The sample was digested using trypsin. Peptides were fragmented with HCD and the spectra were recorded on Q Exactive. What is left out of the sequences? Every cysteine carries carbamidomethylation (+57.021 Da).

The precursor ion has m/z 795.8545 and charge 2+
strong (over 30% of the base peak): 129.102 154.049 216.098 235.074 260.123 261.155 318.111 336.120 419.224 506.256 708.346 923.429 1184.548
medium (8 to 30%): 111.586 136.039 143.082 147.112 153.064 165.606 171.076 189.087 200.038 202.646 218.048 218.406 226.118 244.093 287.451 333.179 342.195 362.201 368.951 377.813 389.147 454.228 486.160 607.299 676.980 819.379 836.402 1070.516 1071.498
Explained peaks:
* 147.112 = y1+ +K
* 261.155 = y3+ +GG
* 362.201 = y4+ +T
* 419.224 = y5+ +G
* 506.256 = y6+ +S
* 607.299 = y7+ +T
* 708.346 = y8+ +T
* 836.402 = y9+ +Q
* 923.429 = y10+ +S
* 1070.516 = y11+ +F
* 1184.548 = y12+ +N
* 235.074 = b2+ +SM(ox)
* 336.120 = b3+ +T
* 129.102 = y1-H2O+
* 819.379 = y9-NH3+
* 171.076 = b2-CH4SO+
* 318.111 = b3-H2O+
* 389.147 = b4-H2O+
* 189.087 = int. TS
* 216.098 = int. SQ
Possible identities:
1. SM(ox)TANFSQTTSGTGGK [99%]
Precursor error: -3.0 ppm
Matched intensity: 58%
Bond coverage: 13 of 15
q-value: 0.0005
Residues whose order the peaks leave open: S1-M2